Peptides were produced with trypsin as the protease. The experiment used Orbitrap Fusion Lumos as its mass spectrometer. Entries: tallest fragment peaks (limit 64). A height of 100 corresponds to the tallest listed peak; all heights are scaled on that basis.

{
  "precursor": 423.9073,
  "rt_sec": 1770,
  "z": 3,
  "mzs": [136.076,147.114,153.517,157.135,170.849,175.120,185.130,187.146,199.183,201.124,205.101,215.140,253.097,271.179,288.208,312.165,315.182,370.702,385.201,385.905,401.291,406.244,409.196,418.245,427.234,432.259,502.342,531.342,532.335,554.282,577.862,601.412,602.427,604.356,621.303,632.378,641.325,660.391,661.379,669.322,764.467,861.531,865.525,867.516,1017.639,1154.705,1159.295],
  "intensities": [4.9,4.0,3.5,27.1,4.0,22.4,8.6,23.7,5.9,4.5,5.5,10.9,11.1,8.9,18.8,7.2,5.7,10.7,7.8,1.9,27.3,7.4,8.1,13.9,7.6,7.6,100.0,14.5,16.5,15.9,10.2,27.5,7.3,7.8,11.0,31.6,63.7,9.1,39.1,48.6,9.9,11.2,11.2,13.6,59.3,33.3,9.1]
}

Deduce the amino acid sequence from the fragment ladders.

Precursor: m/z 423.9073; charge: 3+; neutral mass: 1268.700 Da.

Stepping through the y ions from the C-terminus, beginning from water plus a proton (19.018):
y1 175.120: +156.102 = R
y2 288.208: +113.088 = L/I
y3 401.291: +113.083 = L/I
y4 502.342: +101.051 = T
y5 601.412: +99.070 = V
y6 764.467: +163.055 = Y
y7 861.531: +97.064 = P
y8 1017.639: +156.108 = R
y9 1154.705: +137.066 = H
What remains between the final y ion and the whole peptide (MH+)? 115.00 = D

b ions read from the N-terminal end; the starting point is a proton (1.007):
b2 253.097: +252.090 = a gap (could be D + H, in either order)
b3 409.196: +156.099 = R
b5 669.322: +260.126 = a gap (could be L/I + M(+15.99), or P + Y, in either order)

Matched to DHRPYVTLIR, 1268.699 Da calc. The ladders do not distinguish L from I.

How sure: confident
Labelled peaks: imm(Y) 136.08 | y1 175.12 | internal TL-CO 187.15 | b3++ 205.10 | internal TL 215.14 | b2 253.10 | y2-NH3 271.18 | y2 288.21 | y3 401.29 | b3 409.20 | precursor-NH3+++ 418.25 | y4 502.34 | y9++ 577.86 | y5 601.41 | a5 641.33 | b5 669.32 | y6 764.47 | y7 861.53 | y8 1017.64 | y9 1154.71